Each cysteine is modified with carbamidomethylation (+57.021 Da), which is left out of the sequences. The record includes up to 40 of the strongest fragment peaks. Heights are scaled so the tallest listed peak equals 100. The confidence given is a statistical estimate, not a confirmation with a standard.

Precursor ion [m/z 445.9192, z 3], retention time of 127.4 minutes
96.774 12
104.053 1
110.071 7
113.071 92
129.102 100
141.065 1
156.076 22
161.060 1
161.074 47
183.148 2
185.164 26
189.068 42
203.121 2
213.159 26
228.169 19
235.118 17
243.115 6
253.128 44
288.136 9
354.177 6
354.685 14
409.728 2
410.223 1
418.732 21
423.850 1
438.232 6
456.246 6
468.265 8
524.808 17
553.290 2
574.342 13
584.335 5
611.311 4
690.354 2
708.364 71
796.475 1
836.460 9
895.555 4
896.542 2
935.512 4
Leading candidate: GMVLVKPGSITPH [99%]
PTMs: none; Calculated monoisotopic mass: 1334.7380 Da; Error: -1.7 ppm; Share of listed intensity explained: 64%; Backbone bonds with an ion: 9 of 12; Stretches of unproven order: G1-M2, G8-I10
Peak identities:
708.364,y7
161.074,a2
253.128,y2
189.068,b2
185.164,int(VL-CO)
213.159,int(VL)
156.076,y1
418.732,y8 2+
228.169,int(VK)
235.118,y2-H2O
524.808,y10 2+
354.685,y7 2+
574.342,y11 2+
288.136,b3
836.460,y8
468.265,y9 2+
110.071,immonium H
354.177,y3
456.246,int(PGSIT)
611.311,y6
690.354,y7-H2O
409.728,y8-H2O 2+
104.053,immonium M
410.223,y8-NH3 2+

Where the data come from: Sample conditions: organism: Synechococcus; treatment: cyanophage infection. Proteins were cut into peptides with trypsin. The fragmentation method was HCD, and the measurements were made on Q Exactive.